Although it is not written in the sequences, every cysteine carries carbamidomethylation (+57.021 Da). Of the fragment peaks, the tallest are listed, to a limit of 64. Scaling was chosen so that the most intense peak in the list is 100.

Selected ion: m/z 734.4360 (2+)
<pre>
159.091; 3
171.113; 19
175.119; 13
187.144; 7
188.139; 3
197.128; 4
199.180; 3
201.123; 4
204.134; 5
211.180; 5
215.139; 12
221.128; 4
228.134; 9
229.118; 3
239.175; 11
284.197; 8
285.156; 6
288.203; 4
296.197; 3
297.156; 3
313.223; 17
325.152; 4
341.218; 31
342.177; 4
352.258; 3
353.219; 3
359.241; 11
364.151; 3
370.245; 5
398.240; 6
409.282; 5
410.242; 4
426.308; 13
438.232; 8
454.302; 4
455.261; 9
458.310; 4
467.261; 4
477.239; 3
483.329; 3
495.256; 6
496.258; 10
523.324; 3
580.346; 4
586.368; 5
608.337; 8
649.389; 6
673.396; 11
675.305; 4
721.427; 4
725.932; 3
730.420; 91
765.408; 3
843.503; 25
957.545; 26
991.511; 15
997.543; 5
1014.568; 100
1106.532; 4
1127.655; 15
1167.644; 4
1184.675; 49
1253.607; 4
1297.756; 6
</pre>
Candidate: GIIGLGNIGSQVAIR - high, 99%
PTMs: none; Monoisotopic mass: 1466.8569 Da; Error: +0.4 ppm; Share of listed intensity explained: 74%; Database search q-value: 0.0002; Protein: D-3-phosphoglycerate dehydrogenase (serA, O67741); Residues: 145-159; Taxon: Aquifex aeolicus; Measured neutral mass: 1466.857 Da; Termini: one end was not made by the enzyme; Residues the ladder does not order: G1-I2
Ion assignments:
175.119: y1 +R
288.203: y2 +I
359.241: y3 +A
458.310: y4 +V
586.368: y5 +Q
673.396: y6 +S
730.420: y7 +G
843.503: y8 +I
957.545: y9 +N
1014.568: y10 +G
1127.655: y11 +L
1184.675: y12 +G
1297.756: y13 +I
649.389: y13++
171.113: b2 +GI
284.197: b3 +I
341.218: b4 +G
454.302: b5 +L
997.543: y10-NH3
1167.644: y12-NH3
608.337: b7-NH3
721.427: b8-NH3
313.223: a4
426.308: a5
228.134: internal NI
285.156: internal LGN
342.177: internal GLGN
398.240: internal LGNI

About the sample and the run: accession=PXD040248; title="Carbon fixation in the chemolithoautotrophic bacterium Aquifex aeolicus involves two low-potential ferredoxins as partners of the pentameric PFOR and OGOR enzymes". Organism of origin: Aquifex aeolicus. The proteins had been digested by trypsin. MS/MS on Q Exactive, fragmentation by HCD.